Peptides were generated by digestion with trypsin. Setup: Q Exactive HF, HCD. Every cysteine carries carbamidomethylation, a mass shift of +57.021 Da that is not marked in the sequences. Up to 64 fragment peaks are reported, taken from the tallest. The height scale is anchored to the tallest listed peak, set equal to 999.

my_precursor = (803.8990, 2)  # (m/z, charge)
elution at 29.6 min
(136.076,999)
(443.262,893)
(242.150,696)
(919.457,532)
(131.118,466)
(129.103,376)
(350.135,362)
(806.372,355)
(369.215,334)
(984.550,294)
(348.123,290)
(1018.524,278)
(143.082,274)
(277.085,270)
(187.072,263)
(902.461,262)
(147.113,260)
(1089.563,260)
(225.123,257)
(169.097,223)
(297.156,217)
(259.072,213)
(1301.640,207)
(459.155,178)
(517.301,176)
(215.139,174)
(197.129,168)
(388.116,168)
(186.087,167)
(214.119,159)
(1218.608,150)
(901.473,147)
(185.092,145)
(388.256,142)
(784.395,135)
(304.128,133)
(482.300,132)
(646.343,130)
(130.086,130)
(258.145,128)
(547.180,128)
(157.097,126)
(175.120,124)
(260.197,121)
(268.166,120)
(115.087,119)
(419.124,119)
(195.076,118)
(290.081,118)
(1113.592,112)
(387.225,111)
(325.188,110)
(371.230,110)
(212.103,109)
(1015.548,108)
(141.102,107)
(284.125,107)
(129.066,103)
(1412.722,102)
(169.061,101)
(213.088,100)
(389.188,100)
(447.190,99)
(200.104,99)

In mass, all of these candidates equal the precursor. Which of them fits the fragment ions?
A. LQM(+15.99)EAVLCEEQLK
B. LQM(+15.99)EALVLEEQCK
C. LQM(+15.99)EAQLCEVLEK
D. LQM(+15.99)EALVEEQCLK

A, that is, LQM(+15.99)EAVLCEEQLK. Ion matches (b and y): 12 for A, 7 for B, 6 for C and 8 for D.

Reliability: 0.99
Explained peaks: [(147.113, "y1"), (260.197, "y2"), (388.256, "y3"), (517.301, "y4"), (646.343, "y5"), (806.372, "y6"), (919.457, "y7"), (1018.524, "y8"), (1089.563, "y9"), (1218.608, "y10"), (242.150, "b2"), (389.188, "b3"), (129.103, "y1-H2O"), (130.086, "y1-NH3"), (371.230, "y3-NH3"), (1301.640, "y11-CH4SO"), (225.123, "b2-NH3"), (325.188, "b3-CH4SO"), (784.395, "b7-NH3"), (348.123, "internal M(+15.99)EA"), (419.124, "internal CEE"), (447.190, "internal M(+15.99)EAV"), (547.180, "internal CEEQ")]